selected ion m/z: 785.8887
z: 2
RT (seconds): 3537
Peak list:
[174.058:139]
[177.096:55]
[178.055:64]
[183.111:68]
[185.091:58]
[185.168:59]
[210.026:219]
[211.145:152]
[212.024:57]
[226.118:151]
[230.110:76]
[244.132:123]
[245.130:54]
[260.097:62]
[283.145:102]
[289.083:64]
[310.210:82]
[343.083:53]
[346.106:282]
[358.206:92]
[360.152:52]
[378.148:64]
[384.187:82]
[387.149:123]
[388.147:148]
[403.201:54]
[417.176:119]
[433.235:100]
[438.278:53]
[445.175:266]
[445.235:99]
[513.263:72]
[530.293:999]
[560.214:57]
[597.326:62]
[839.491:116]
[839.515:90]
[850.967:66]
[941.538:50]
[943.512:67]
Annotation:
mz,ion
433.235,y4+
530.293,y5+ +P
839.491,y8+ +PLV
174.058,b1+ +(ac)-M
289.083,b2+ +D
346.106,b3+ +G
445.175,b4+ +V
358.206,y3-H2O+
513.263,y5-NH3+
211.145,int(PL)
310.210,int(PLV)
384.187,int(PGQT)
387.149,int(DGVD)
Possible peptides:
  (ac)-MDGVDATPLVPGQTK | 99%
Modified residues: acetylation on the N-terminus | Monoisotopic mass: 1569.7709 Da | Error: -5.1 ppm | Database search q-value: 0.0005 | Protein match: Ribosome production factor 2 homolog (CHLRE_03g197000v5, A8IWU0) | Taxon: Chlamydomonas reinhardtii | Neutral mass: 1569.763 Da

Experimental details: Sample source (organism): Chlamydomonas reinhardtii. Experimental condition: strain: CC-503 cw92 mt+; material: cells; extract: nuclear proteins; medium: TAP medium; time: 24 h. The digesting enzyme was trypsin. Which instrument? maXis.